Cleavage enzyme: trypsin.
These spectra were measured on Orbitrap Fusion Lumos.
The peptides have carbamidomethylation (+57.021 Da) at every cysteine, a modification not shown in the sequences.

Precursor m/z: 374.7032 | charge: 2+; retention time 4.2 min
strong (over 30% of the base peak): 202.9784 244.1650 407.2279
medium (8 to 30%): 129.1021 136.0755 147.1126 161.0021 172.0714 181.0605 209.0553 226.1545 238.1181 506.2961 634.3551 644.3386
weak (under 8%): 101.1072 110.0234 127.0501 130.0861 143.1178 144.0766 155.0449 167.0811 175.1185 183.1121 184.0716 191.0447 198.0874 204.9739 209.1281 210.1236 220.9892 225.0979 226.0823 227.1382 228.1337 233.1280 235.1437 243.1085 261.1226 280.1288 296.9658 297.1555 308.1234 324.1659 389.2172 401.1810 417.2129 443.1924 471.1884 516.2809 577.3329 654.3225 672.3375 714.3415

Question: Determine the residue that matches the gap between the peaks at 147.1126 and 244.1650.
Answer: A residue mass of 97.0528, that of proline (P), matches the observed gap of 97.0524.

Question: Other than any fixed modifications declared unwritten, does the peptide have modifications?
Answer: None.

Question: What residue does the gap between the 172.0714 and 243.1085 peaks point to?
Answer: The two peaks differ by 71.0371; this matches alanine (A), residue mass 71.0371.

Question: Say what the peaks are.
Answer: 101.11 K immonium, 129.10 y1-H2O, 130.09 y1-NH3, 136.08 Y immonium, 144.08 a2, 147.11 y1, 155.04 b2-NH3, 172.07 b2, 225.10 b3-H2O, 226.08 b3-NH3, 226.15 y2-H2O, 227.14 y2-NH3, 228.13 internal GAV, 233.13 internal YP-CO, 243.11 b3, 244.17 y2, 261.12 internal YP, 324.17 b4-H2O, 389.22 y3-H2O, 407.23 y3, 506.30 y4, 577.33 y5, 634.36 y6

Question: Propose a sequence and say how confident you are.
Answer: NGAVYPK
Assignment confidence: near certain
Runners-up: nothing close

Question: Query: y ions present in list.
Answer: y1, y2, y3, y4, y5 and y6.

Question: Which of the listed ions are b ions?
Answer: b2 and b3.